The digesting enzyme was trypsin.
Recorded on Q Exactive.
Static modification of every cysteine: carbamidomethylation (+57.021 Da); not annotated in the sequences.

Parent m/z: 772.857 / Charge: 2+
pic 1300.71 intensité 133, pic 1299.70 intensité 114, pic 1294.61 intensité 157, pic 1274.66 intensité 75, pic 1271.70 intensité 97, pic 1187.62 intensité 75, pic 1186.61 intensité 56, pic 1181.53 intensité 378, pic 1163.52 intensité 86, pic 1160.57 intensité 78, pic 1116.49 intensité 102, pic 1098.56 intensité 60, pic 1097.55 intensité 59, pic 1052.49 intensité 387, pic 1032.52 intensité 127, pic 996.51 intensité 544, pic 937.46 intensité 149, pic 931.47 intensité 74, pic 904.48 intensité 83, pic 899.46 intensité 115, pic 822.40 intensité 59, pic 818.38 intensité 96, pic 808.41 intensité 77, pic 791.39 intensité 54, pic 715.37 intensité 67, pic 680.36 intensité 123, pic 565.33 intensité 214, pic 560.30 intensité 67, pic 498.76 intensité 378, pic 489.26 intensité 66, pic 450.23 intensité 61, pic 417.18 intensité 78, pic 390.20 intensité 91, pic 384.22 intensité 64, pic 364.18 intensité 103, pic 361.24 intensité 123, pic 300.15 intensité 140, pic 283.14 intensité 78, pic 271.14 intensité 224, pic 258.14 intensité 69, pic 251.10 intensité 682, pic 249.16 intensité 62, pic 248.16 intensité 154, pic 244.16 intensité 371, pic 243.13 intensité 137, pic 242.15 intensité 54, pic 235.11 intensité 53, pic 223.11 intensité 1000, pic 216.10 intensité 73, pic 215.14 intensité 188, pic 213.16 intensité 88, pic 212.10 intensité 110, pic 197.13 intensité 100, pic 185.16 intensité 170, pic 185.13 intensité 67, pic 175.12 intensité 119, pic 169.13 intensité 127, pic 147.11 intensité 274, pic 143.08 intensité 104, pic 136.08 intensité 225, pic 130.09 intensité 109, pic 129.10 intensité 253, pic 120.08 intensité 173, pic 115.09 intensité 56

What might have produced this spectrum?
SYIEDEQDGFLTK
Probability: 99%

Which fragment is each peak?
- immonium F, 120.08
- y1-H2O, 129.10
- y1-NH3, 130.09
- immonium Y, 136.08
- y1, 147.11
- internal-LT-H2O, 197.13
- internal-LT, 215.14
- a2, 223.11
- internal-IE, 243.13
- y2, 248.16
- b2, 251.10
- y3, 361.24
- b3, 364.18
- y5, 565.33
- y6, 680.36
- y7-NH3, 791.39
- y7, 808.41
- y8, 937.46
- y9, 1052.49
- y10-H2O, 1163.52
- y10, 1181.53
- y11, 1294.61

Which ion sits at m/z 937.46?
The peak at m/z 937.46 comes from y8, that is, the last 8 residues (EQDGFLTK), charge 1+.

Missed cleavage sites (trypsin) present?
No site was missed.